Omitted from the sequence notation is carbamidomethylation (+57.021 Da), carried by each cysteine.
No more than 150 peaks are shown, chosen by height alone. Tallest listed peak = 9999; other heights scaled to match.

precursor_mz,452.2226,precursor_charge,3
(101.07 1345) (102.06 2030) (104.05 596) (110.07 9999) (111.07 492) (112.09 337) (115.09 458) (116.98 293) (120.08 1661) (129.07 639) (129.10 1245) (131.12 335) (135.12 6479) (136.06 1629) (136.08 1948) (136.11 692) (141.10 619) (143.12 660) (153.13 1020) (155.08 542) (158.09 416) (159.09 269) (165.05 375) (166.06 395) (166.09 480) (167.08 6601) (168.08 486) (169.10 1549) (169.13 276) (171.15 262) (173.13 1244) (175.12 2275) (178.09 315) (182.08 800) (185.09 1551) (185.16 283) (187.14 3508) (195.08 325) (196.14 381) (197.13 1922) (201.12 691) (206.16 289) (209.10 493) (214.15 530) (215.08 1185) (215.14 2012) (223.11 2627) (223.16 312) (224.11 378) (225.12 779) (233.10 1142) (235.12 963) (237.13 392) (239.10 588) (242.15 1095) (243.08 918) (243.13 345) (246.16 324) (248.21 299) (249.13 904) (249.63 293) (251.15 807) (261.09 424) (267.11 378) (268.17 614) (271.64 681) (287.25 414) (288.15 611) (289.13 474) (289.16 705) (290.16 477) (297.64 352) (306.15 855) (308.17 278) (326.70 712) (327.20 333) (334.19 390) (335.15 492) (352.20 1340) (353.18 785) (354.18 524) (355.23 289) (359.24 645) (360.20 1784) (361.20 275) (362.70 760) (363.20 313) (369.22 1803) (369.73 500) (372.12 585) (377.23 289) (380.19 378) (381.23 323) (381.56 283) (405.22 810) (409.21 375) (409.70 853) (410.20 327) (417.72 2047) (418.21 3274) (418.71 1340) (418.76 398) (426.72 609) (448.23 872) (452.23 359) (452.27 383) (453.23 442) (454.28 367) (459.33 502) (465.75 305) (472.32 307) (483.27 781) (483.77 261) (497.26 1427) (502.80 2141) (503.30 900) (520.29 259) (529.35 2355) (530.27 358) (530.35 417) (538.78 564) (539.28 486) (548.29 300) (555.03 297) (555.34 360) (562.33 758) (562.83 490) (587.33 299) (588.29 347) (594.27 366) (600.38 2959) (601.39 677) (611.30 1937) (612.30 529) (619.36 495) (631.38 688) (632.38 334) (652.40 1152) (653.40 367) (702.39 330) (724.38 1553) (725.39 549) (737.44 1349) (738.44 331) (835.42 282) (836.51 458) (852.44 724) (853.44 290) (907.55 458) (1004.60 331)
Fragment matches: 175.12 = y1, 289.16 = y2, 360.20 = y3, 497.26 = y4, 249.13 = y4²⁺, 611.30 = y5, 306.15 = y5²⁺, 724.38 = y6, 362.70 = y6²⁺, 852.44 = y7, 426.72 = y7²⁺, 483.27 = y8²⁺, 409.21 = y10³⁺, 261.09 = b2, 158.09 = y1-NH3, 594.27 = y5-NH3, 297.64 = y5-NH3²⁺, 835.42 = y7-NH3, 418.21 = y7-NH3²⁺, 538.78 = y9-H2O²⁺, 243.08 = b2-H2O, 372.12 = b3-H2O, 102.06 = a1, 233.10 = a2, 355.23 = int. IQL, 101.07 = immonium Q, 104.05 = immonium M, 110.07 = immonium H, 112.09 = immonium R-NH3, 111.07 = immonium H iso1, 249.63 = y4²⁺ iso1, 361.20 = y3 iso1, 363.20 = y6²⁺ iso1, 418.71 = y7-NH3²⁺ iso1, 483.77 = y8²⁺ iso1, 539.28 = y9-H2O²⁺ iso1, 612.30 = y5 iso1, 725.39 = y6 iso1, 853.44 = y7 iso1
Rank 1: EMEIQLNHANR
How sure: secure
Modifications: none; Mass error: +0.0 ppm; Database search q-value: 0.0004; Cleavage: one end was not made by the enzyme

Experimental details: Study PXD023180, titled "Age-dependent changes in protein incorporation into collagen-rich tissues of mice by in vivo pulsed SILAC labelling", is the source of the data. Taxon: Mus musculus. Conditions of this sample: treatment: pulsed SILAC heavy lysine diet. For digestion, trypsin was used. The data were collected using HCD fragmentation.